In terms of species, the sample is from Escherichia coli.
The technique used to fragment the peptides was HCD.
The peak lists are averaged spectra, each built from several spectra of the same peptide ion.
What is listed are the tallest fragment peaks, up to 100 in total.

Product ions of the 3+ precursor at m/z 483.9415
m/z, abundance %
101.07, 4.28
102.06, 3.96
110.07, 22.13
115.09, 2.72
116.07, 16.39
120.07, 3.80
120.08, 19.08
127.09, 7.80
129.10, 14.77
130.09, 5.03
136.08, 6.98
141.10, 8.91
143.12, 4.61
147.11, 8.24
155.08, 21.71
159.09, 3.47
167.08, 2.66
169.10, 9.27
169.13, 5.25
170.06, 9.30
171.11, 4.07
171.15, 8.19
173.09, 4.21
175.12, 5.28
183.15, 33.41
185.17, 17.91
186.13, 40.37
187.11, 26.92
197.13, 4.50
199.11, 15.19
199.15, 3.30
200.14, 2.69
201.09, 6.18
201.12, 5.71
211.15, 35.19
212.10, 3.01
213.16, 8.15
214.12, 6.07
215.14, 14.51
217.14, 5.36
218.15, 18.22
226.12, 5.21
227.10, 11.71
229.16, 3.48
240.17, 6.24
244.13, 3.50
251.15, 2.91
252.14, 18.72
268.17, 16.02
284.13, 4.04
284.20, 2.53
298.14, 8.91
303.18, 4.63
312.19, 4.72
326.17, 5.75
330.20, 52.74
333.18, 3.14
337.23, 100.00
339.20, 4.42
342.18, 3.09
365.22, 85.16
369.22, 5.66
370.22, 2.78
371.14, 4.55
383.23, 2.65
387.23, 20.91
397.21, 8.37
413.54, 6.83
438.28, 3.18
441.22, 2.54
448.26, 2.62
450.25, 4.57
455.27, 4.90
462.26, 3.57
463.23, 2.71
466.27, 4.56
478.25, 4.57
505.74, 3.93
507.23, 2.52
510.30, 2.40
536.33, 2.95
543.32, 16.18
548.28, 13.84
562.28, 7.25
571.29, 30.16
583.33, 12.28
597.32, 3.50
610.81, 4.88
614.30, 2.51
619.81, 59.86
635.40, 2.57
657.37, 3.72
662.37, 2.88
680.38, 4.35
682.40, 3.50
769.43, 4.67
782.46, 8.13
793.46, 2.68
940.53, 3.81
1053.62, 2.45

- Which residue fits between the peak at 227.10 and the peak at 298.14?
  That is a gap of 71.04, so it matches alanine (A) (residue mass 71.04).

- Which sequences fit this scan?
  PEAVLFIHPLDAK
Confidence in the match: 99%

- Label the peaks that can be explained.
  147.11  y1 +K
218.15  y2 +A
333.18  y3 +D
543.32  y5 +PL
680.38  y6 +H
793.46  y7 +I
940.53  y8 +F
1053.62  y9 +L
227.10  b2 +PE
298.14  b3 +A
397.21  b4 +V
510.30  b5 +L
657.37  b6 +F
129.10  y1-18
130.09  y1-17
200.14  y2-18
201.12  y2-17
662.37  y6-18
199.11  a2
369.22  a4
102.06  immonium E
110.07  immonium H
120.08  immonium F
370.22  a4 M+1